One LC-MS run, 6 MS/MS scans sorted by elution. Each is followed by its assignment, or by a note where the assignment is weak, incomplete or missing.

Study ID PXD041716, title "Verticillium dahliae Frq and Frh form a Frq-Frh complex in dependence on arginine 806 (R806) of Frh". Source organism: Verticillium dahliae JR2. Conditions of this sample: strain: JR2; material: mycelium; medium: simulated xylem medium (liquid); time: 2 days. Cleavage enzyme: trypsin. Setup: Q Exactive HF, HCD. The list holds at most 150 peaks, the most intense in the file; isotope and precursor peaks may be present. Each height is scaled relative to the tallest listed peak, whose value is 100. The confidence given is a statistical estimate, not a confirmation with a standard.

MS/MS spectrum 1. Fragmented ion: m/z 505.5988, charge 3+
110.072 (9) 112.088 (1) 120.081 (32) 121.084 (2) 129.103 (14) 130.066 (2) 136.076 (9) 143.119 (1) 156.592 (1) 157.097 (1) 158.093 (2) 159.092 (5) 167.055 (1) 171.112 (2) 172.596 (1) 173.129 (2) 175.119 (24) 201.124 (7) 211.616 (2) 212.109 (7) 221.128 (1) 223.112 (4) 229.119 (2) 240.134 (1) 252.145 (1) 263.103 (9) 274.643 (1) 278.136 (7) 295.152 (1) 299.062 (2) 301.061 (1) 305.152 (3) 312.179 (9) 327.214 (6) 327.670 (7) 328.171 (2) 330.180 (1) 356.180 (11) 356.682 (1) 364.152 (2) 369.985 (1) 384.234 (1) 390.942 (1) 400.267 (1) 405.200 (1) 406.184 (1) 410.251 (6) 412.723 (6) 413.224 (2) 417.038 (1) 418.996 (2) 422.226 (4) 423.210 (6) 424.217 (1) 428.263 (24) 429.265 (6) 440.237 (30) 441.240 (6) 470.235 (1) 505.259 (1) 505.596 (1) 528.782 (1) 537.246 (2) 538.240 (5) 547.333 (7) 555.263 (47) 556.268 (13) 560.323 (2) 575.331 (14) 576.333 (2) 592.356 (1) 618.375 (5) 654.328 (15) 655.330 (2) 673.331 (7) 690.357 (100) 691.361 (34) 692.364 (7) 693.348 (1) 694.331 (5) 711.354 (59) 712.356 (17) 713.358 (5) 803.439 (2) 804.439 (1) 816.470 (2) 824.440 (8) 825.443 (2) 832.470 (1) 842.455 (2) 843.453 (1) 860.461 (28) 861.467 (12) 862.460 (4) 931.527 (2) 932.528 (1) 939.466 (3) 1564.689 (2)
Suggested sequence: RGLTFDLGVDQHR as its M+1 isotope
Confidence: 0.99
Other contenders: nothing close
Cleavages seen: 10 of 12
Observed mass: 1513.775 Da (M+1 peak)
Fragment annotation:
imm H: 110.072
imm R-NH3: 112.088
imm F: 120.081
imm F isotope: 121.084
int. GV-CO: 129.103
int. GL-CO: 143.119
y(2) 2+: 156.592
int. GV: 157.097
y(1)-NH3: 158.093
int. GL: 171.112
y(1): 175.119
int. DL-CO: 201.124
y(3)-NH3 2+: 212.109
int. DL: 229.119
int. FD: 263.103
y(4) 2+: 278.136
y(2)-NH3: 295.152
y(2): 312.179
b(3): 327.214
y(5) 2+: 327.670
y(5) 2+ isotope: 328.171
y(6) 2+: 356.180
y(6) 2+ isotope: 356.682
int. TFD: 364.152
a(4): 400.267
b(4)-H2O: 410.251
y(7) 2+: 412.723
y(7) 2+ isotope: 413.224
b(8)-NH3 2+: 422.226
y(3)-NH3: 423.210
y(3)-NH3 isotope: 424.217
b(4): 428.263
b(4) isotope: 429.265
y(3): 440.237
y(3) isotope: 441.240
y(8) 2+: 470.235
b(10)-H2O 2+: 528.782
y(4)-NH3: 538.240
a(5): 547.333
y(4): 555.263
y(4) isotope: 556.268
b(5): 575.331
b(5) isotope: 576.333
y(5): 654.328
y(5) isotope: 655.330
b(6)-NH3: 673.331
b(6): 690.357
b(6) isotope: 691.361
b(6) 2nd isotope: 692.364
y(6)-H2O: 693.348
y(6)-NH3: 694.331
y(6): 711.354
y(6) isotope: 712.356
y(6) 2nd isotope: 713.358
b(7): 803.439
b(7) isotope: 804.439
y(7): 824.440
y(7) isotope: 825.443
a(8): 832.470
b(8)-H2O: 842.455
b(8)-H2O isotope: 843.453
b(8): 860.461
b(8) isotope: 861.467
y(8): 939.466

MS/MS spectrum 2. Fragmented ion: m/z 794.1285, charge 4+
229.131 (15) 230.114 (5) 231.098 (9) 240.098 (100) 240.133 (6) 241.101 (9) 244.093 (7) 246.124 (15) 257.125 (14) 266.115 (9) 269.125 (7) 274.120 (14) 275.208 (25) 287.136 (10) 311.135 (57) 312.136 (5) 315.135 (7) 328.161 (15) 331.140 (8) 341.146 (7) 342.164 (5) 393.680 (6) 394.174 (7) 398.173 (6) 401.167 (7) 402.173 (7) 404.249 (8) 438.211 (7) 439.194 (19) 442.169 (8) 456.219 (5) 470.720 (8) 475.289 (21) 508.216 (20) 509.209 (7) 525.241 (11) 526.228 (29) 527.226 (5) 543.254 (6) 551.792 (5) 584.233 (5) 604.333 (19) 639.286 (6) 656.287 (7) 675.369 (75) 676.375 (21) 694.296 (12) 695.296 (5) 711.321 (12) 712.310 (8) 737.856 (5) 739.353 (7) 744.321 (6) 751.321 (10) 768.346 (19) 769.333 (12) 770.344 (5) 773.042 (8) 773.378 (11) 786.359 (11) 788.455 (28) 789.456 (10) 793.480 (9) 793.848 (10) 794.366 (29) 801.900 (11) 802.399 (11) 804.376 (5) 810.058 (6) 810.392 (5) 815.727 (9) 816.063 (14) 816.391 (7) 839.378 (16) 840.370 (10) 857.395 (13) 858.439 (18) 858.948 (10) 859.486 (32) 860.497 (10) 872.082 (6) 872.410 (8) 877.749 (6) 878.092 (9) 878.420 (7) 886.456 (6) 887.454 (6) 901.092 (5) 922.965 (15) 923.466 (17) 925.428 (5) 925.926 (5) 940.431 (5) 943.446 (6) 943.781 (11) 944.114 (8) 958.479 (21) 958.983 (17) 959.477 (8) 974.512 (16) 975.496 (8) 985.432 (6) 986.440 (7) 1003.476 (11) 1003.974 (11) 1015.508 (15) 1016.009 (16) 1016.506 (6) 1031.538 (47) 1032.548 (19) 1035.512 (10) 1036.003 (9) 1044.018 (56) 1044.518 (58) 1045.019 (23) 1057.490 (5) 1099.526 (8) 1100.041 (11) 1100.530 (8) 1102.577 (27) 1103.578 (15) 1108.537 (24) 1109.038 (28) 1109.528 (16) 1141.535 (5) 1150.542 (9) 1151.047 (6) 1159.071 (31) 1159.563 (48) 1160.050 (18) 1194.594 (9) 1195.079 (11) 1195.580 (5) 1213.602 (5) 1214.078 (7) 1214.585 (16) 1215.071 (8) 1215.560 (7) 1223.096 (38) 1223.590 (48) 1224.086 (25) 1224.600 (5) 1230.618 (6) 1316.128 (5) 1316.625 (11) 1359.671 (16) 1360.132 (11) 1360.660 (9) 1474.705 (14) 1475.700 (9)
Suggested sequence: no reliable match
Observed mass: 3172.485 Da

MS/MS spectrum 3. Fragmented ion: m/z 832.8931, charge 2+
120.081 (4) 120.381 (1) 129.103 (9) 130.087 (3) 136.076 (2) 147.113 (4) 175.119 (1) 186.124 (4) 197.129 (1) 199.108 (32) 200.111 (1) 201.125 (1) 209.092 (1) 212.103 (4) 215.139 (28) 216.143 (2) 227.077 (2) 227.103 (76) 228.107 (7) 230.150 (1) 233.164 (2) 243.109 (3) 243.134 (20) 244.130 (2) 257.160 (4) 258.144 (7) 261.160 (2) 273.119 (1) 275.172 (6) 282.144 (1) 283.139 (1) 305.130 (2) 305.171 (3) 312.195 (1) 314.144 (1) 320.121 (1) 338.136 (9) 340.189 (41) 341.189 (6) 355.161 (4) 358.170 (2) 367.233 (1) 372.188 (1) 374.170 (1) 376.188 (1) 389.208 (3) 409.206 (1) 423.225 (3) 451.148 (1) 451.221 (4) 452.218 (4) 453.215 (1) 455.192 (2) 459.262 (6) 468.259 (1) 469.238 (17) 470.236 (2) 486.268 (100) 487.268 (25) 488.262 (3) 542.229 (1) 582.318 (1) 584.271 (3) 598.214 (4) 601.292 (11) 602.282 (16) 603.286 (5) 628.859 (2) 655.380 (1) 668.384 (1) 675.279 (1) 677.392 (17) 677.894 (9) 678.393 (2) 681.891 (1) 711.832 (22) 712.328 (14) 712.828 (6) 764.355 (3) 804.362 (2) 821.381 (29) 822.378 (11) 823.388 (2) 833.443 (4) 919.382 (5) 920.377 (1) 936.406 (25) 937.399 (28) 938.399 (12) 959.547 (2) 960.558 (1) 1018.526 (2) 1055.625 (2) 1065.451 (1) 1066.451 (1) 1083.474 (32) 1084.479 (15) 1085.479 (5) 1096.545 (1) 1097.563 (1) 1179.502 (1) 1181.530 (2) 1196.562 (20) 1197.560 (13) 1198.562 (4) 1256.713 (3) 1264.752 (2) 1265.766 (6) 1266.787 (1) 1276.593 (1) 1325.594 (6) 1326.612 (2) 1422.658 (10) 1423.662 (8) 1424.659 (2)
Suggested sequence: IEPELFDGYDPNQK
Confidence: 0.99
Other contenders: nothing close
Cleavages seen: 11 of 13
Observed mass: 1663.772 Da
Cleavage: one end was not made by the enzyme
Fragment annotation:
imm F: 120.081
y(1)-H2O: 129.103
y(1)-NH3: 130.087
imm Y: 136.076
y(1): 147.113
int. EP-CO: 199.108
int. EP-CO isotope: 200.111
int. EP-H2O: 209.092
int. PN: 212.103
a(2): 215.139
a(2) isotope: 216.143
int. EP: 227.103
int. EP isotope: 228.107
int. LF-CO: 233.164
int. NQ: 243.109
b(2): 243.134
y(2)-H2O: 257.160
y(2)-NH3: 258.144
int. LF: 261.160
y(2): 275.172
a(3): 312.195
b(3): 340.189
b(3) isotope: 341.189
y(3)-NH3: 372.188
int. LFD: 376.188
int. DGYD: 451.148
b(4)-H2O: 451.221
int. DPNQ: 455.192
y(4)-H2O: 468.259
y(4): 486.268
y(4) isotope: 487.268
b(5): 582.318
y(5)-NH3: 584.271
y(5): 601.292
int. PELFD: 602.282
int. PELFD isotope: 603.286
y(12) 2+: 711.832
y(12) 2+ isotope: 712.328
y(12) 2+ 2nd isotope: 712.828
y(6): 764.355
y(7)-NH3: 804.362
y(7): 821.381
y(7) isotope: 822.378
y(7) 2nd isotope: 823.388
y(8)-NH3: 919.382
y(8): 936.406
y(9)-H2O: 1065.451
y(9)-NH3: 1066.451
y(9): 1083.474
y(9) isotope: 1084.479
y(9) 2nd isotope: 1085.479
y(10): 1196.562
y(10) isotope: 1197.560
y(10) 2nd isotope: 1198.562
y(11): 1325.594
y(12): 1422.658
y(12) isotope: 1423.662
y(12) 2nd isotope: 1424.659

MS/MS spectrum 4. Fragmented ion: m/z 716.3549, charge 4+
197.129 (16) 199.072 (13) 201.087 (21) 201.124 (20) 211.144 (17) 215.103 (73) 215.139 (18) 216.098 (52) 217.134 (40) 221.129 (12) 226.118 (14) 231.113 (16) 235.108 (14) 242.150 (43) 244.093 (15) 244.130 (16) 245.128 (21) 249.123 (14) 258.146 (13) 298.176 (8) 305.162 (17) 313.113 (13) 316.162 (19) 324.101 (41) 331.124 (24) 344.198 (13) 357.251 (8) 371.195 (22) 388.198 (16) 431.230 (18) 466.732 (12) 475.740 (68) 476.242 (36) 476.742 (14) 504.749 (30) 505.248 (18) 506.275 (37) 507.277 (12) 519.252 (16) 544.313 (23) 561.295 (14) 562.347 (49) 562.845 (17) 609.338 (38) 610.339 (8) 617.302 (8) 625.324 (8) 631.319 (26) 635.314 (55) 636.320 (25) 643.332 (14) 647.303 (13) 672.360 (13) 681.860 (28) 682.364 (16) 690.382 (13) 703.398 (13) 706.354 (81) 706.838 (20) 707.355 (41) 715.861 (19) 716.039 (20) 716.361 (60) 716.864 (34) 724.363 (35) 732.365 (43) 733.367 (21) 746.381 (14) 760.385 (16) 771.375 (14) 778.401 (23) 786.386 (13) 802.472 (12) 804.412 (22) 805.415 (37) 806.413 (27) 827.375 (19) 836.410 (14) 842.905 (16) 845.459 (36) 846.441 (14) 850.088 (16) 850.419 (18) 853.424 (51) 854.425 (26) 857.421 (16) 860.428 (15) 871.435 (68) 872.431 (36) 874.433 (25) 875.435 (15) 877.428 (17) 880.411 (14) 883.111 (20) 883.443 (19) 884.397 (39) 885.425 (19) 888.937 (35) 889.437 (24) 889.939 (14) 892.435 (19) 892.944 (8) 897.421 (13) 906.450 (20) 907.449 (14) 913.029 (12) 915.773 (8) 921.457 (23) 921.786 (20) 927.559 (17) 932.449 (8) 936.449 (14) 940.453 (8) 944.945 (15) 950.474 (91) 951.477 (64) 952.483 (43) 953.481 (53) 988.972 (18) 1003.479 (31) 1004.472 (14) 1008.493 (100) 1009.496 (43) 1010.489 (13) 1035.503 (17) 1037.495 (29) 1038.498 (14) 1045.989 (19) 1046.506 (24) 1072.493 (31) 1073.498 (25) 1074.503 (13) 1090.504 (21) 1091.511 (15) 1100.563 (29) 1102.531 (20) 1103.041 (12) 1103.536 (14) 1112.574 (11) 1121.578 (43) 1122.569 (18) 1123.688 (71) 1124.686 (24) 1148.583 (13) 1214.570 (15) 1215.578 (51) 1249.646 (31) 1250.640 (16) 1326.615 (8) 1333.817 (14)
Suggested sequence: VDVTDKLNAEGNNELQIHFDSAYLR as its M+1 isotope
Confidence: 0.55
Other contenders: VDVTDKLN(deam)AEGNNELQIHFDSAYLR (0.40)
Observed mass: 2861.390 Da (M+1 peak)
Fragment annotation under the best match:
b(2): 215.103
int. ELQ: 371.195
y(8) 2+: 504.749
y(8) 2+ isotope: 505.248
y(9) 2+: 561.295
y(5): 609.338
y(5) isotope: 610.339
y(10) 2+: 625.324
y(11) 2+: 681.860
y(11) 2+ isotope: 682.364
y(6)-H2O: 706.354
y(6)-H2O isotope: 707.355
y(6): 724.363
y(12) 2+: 746.381
y(22) 3+: 850.088
y(22) 3+ isotope: 850.419
y(7)-H2O: 853.424
y(7)-H2O isotope: 854.425
y(14) 2+: 860.428
y(7): 871.435
y(7) isotope: 872.431
y(23) 3+: 883.111
y(23) 3+ isotope: 883.443
y(15) 2+: 888.937
y(15) 2+ isotope: 889.437
y(15) 2+ 2nd isotope: 889.939
y(24) 3+: 921.457
y(24) 3+ isotope: 921.786
y(16)-NH3 2+: 944.945
y(17) 2+: 988.972
y(8): 1008.493
y(8) isotope: 1009.496
y(18)-NH3 2+: 1037.495
y(18) 2+: 1045.989
y(19) 2+: 1102.531
y(19) 2+ isotope: 1103.041
y(19) 2+ 2nd isotope: 1103.536
y(9): 1121.578
y(21)-NH3 2+: 1215.578
y(10): 1249.646
y(10) isotope: 1250.640

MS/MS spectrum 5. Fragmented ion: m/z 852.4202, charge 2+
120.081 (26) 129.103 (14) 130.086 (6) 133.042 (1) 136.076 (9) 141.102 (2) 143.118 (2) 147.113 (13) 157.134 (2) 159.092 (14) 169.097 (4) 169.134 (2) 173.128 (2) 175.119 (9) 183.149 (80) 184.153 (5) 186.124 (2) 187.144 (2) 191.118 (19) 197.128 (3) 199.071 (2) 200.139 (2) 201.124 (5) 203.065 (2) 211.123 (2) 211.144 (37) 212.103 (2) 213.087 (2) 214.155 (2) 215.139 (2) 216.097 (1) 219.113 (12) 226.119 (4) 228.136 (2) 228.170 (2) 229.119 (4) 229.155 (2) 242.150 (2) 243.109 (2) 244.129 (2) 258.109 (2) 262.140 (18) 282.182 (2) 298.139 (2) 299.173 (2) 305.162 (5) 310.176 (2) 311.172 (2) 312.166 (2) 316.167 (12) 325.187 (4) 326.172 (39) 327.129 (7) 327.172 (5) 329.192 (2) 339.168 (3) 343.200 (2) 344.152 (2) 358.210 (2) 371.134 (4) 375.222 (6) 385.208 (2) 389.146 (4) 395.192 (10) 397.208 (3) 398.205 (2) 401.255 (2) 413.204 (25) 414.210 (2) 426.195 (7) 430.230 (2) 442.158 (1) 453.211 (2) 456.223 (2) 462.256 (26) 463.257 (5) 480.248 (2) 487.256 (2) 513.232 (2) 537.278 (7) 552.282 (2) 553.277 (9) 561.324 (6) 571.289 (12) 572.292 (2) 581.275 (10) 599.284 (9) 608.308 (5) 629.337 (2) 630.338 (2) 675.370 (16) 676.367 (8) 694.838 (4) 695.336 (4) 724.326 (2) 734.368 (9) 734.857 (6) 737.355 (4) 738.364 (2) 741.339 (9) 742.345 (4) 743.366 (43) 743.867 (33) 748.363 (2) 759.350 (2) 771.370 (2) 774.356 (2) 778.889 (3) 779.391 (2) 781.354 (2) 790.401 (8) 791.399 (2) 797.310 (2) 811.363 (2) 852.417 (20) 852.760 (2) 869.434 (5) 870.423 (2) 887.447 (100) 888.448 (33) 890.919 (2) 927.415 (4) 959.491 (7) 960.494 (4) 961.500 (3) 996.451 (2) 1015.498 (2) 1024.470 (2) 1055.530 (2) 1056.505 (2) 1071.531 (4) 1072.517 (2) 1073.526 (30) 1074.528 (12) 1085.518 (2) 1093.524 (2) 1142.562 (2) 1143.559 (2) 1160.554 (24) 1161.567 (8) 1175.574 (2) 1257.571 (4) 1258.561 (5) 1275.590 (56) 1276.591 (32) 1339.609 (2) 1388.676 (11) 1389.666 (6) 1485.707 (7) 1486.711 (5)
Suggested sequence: FAPLN(deam)SWPDNVSLDK
Confidence: 0.99
Other contenders: nothing close
Cleavages seen: 14 of 14
Protein match: Catalase-peroxidase (katG, A0A2J8CR15)
Protein positions: 117-131
Organism: Verticillium dahliae
Observed mass: 1702.826 Da
Fragment annotation:
imm F: 120.081
y(1)-H2O: 129.103
y(1)-NH3: 130.086
int. AP-CO: 141.102
y(1): 147.113
imm W: 159.092
int. AP: 169.097
int. SL-CO: 173.128
int. PL-CO: 183.149
int. PL-CO isotope: 184.153
a(2): 191.118
int. SL: 201.124
int. N(deam)S: 203.065
int. PL: 211.144
int. PD: 213.087
b(2): 219.113
int. LN(deam): 229.119
y(2)-H2O: 244.129
y(2): 262.140
int. APL: 282.182
b(3): 316.167
int. PLN(deam): 326.172
int. PDN: 327.129
int. PLN(deam) isotope: 327.172
int. N(deam)SW-H2O: 371.134
y(3): 375.222
int. N(deam)SW: 389.146
int. APLN(deam): 397.208
int. PLN(deam)S: 413.204
int. PLN(deam)S isotope: 414.210
y(4): 462.256
y(4) isotope: 463.257
int. PDNVS: 513.232
y(5): 561.324
int. PLN(deam)SW: 599.284
y(6): 675.370
y(6) isotope: 676.367
y(12) 2+: 694.838
y(12) 2+ isotope: 695.336
y(13)-H2O 2+: 734.368
y(13)-NH3 2+: 734.857
y(13) 2+: 743.366
y(13) 2+ isotope: 743.867
y(14) 2+: 778.889
y(14) 2+ isotope: 779.391
y(7): 790.401
y(7) isotope: 791.399
precursor 2+: 852.417
y(8)-H2O: 869.434
y(8)-NH3: 870.423
y(8): 887.447
y(8) isotope: 888.448
y(9)-H2O: 1055.530
y(9)-NH3: 1056.505
y(9): 1073.526
y(9) isotope: 1074.528
y(10)-H2O: 1142.562
y(10)-H2O isotope: 1143.559
y(10): 1160.554
y(10) isotope: 1161.567
y(11)-H2O: 1257.571
y(11)-NH3: 1258.561
y(11): 1275.590
y(11) isotope: 1276.591
y(12): 1388.676
y(13): 1485.707
y(13) isotope: 1486.711

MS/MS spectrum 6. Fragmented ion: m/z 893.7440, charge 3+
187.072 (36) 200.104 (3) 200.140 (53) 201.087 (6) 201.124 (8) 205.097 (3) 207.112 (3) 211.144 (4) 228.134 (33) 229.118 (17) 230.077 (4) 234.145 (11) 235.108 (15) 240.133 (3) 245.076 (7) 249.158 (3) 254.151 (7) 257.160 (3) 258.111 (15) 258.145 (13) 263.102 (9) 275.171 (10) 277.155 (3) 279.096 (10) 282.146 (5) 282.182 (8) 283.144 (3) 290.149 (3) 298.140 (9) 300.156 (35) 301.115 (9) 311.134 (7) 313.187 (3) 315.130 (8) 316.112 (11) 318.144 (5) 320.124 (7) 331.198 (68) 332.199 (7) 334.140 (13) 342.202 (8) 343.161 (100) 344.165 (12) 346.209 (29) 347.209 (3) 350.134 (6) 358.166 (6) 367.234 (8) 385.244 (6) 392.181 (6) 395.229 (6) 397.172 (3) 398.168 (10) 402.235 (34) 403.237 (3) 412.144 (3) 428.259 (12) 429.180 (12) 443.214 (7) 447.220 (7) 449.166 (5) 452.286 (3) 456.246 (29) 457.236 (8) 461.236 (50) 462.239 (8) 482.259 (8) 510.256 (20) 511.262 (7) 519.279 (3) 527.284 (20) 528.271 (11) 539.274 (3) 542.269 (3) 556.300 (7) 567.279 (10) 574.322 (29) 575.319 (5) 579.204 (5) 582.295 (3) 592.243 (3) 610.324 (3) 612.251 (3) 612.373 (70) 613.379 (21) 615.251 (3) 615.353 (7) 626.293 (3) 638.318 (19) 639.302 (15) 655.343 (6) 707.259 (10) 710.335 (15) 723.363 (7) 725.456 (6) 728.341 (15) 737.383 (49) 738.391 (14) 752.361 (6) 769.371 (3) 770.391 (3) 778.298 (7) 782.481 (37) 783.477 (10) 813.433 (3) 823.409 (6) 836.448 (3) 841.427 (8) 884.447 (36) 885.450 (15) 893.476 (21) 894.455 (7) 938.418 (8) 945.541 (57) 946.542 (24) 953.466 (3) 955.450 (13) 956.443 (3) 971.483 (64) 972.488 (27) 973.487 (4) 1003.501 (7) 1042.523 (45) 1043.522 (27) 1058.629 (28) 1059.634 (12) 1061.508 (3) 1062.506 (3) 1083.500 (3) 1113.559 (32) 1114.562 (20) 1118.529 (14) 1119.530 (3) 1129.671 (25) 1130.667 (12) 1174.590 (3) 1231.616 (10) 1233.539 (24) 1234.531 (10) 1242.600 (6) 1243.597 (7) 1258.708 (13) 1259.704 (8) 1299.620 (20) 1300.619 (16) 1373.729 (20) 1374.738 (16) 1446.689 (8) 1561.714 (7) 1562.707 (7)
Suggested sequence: (cam)-GLDIAGANDAYDFGEAASFYIDAQK
Confidence: 0.60
Other contenders: nothing close
Observed mass: 2678.210 Da
Fragment annotation:
int. DA: 187.072
int. AQ: 200.104
a(2): 200.140
int. EA: 201.087
int. LD-CO: 201.124
int. FG: 205.097
int. AY-CO: 207.112
b(2): 228.134
int. LD: 229.118
int. ND: 230.077
int. AY: 235.108
int. YI-CO: 249.158
y(2)-H2O: 257.160
int. GEA: 258.111
y(2)-NH3: 258.145
int. DF: 263.102
y(2): 275.171
int. YI: 277.155
int. YD: 279.096
int. DIA: 300.156
int. AND: 301.115
int. IAGA: 313.187
int. DAQ: 315.130
int. DFG: 320.124
int. FGE: 334.140
int. LDI: 342.202
b(3): 343.161
b(3) isotope: 344.165
y(3): 346.209
y(3) isotope: 347.209
int. DAY: 350.134
int. YID: 392.181
int. SFY: 398.168
int. DFGE: 449.166
b(4): 456.246
y(4): 461.236
y(4) isotope: 462.239
b(5): 527.284
y(5): 574.322
b(7): 655.343
y(6): 737.383
y(6) isotope: 738.391
b(8)-NH3: 752.361
y(7): 884.447
y(7) isotope: 885.450
b(10)-NH3: 938.418
y(8)-H2O: 953.466
b(10): 955.450
y(8): 971.483
y(8) isotope: 972.488
y(8) 2nd isotope: 973.487
y(9): 1042.523
y(9) isotope: 1043.522
y(10): 1113.559
y(10) isotope: 1114.562
b(12): 1233.539
b(12) isotope: 1234.531
y(11): 1242.600
y(11) isotope: 1243.597
y(12): 1299.620
y(12) isotope: 1300.619
y(13): 1446.689
y(14): 1561.714
y(14) isotope: 1562.707